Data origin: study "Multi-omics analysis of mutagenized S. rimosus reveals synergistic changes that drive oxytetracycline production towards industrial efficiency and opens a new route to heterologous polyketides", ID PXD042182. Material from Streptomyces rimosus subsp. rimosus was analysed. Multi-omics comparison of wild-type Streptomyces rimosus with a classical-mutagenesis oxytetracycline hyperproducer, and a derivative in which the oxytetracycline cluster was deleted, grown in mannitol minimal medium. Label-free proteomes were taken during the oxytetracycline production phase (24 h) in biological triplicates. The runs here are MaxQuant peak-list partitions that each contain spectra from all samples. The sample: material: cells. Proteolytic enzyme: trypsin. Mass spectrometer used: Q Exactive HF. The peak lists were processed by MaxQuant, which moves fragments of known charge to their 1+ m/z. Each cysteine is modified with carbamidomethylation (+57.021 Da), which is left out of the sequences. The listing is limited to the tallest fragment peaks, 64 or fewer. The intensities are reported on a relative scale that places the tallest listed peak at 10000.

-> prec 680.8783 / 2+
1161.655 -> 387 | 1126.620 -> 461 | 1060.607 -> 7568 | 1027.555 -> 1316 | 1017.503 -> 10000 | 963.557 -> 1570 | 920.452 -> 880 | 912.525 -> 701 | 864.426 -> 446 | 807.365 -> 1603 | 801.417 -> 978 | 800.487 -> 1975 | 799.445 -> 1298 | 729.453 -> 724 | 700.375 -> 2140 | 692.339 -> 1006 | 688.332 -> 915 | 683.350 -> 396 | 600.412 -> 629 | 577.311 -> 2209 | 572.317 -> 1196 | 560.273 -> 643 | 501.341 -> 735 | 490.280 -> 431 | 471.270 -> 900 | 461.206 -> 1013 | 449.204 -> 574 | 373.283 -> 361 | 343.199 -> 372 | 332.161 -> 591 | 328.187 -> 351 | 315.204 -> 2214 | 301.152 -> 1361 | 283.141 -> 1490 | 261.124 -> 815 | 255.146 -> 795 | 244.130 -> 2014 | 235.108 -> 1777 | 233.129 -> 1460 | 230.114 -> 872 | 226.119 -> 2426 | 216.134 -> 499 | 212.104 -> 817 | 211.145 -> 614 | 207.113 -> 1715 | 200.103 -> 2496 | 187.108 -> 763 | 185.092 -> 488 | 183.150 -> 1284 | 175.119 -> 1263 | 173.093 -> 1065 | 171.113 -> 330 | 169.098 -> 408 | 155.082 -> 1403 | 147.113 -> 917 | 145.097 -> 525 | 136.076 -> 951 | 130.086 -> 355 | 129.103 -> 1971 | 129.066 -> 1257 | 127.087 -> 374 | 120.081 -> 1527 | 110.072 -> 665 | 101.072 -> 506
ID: AGATPYAEVQLLK (prob. 0.99)
Mods: none; Theoretical neutral mass: 1359.7398 Da; Precursor mass error: +1.6 ppm; Bonds covered: 10 of 12; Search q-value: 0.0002; From protein: Dibenzothiophene desulfurization enzyme C (soxC2, A0ABY3YX01); Position in protein: 42-54; Measured neutral mass: 1359.742 Da; Stretches of unproven order: A1-G2
Fragment matches: 147.113: y(1)+, 373.283: y(3)+, 501.341: y(4)+, 600.412: y(5)+, 729.453: y(6)+, 800.487: y(7)+, 963.557: y(8)+, 1060.607: y(9)+, 1161.655: y(10)+, 129.066: b(2)+, 200.103: b(3)+, 301.152: b(4)+, 129.103: y(1)-H2O+, 130.086: y(1)-NH3+, 283.141: b(4)-H2O+, 101.072: a(2)+, 212.104: int GAT-H2O, 230.114: int GAT, 332.161: int PYA, 461.206: int PYAE, 560.273: int PYAEV, 688.332: int PYAEVQ, 136.076: imm. Y